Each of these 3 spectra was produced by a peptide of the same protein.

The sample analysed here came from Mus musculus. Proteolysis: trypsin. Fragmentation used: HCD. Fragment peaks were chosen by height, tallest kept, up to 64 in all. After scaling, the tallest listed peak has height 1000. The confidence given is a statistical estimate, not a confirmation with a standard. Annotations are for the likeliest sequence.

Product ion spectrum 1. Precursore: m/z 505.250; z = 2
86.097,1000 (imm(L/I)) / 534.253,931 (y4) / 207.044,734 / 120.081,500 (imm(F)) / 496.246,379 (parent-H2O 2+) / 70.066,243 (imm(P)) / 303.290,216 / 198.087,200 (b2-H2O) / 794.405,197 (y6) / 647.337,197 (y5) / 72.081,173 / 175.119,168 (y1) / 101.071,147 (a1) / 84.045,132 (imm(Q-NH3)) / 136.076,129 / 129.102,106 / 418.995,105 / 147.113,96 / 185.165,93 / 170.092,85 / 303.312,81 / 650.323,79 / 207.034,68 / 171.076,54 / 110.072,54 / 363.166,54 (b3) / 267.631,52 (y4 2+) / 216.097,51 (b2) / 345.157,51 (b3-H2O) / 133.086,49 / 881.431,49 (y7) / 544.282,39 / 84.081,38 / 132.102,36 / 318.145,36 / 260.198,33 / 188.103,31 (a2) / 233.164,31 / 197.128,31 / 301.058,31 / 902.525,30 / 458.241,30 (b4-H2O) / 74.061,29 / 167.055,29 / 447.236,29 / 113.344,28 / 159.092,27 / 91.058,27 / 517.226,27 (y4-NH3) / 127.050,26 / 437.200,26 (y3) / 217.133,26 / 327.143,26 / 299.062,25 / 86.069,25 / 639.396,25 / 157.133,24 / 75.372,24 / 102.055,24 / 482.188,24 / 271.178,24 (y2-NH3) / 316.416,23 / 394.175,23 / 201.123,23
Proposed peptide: QSFLPC(mmts)LR, secure

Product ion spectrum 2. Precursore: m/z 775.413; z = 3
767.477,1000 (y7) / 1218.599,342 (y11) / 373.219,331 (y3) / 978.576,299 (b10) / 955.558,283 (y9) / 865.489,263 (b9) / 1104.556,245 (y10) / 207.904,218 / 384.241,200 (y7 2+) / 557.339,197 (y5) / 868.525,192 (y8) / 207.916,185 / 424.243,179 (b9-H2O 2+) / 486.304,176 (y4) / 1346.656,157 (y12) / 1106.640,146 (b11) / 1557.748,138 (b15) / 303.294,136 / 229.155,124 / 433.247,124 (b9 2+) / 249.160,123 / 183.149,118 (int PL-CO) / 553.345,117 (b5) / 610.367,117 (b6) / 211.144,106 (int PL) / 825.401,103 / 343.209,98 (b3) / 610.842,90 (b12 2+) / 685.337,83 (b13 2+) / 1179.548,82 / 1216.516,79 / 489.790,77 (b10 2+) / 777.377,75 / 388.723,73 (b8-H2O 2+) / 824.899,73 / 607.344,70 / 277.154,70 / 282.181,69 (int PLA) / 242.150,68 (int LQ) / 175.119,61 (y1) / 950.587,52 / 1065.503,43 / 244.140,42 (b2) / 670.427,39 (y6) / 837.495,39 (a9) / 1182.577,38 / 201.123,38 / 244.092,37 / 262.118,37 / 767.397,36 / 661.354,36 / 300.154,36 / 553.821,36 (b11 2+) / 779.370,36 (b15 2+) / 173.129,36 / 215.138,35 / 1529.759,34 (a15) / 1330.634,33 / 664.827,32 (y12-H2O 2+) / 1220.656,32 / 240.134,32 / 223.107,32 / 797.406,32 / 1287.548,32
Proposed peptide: SRVPLGPSALQNC(mmts)STPLALPTR, secure

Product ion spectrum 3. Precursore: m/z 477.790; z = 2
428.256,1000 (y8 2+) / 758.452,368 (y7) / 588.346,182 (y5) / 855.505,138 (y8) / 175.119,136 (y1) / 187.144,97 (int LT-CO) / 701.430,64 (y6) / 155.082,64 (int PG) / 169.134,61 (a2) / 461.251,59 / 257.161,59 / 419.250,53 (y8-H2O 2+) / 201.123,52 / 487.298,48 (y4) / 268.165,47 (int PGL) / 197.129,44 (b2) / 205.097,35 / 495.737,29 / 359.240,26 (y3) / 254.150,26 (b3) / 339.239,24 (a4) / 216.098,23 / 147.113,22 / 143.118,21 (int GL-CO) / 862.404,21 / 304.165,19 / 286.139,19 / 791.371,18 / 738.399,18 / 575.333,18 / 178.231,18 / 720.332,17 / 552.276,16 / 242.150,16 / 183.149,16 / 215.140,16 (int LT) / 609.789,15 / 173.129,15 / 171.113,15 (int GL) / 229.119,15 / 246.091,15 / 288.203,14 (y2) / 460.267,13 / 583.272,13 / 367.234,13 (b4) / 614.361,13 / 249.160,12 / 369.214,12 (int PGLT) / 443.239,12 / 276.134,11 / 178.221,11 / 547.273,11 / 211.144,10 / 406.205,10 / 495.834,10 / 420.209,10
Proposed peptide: VPGLTQALR, secure

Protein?
Kinesin-like protein KIF18B (Kif18b, Q6PFD6).

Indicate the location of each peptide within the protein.
VPGLTQALR (240-248), QSFLPCLR (647-654), SRVPLGPSALQNCSTPLALPTR (692-713).

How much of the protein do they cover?
Residue count: 39 covered of 834 total (5%).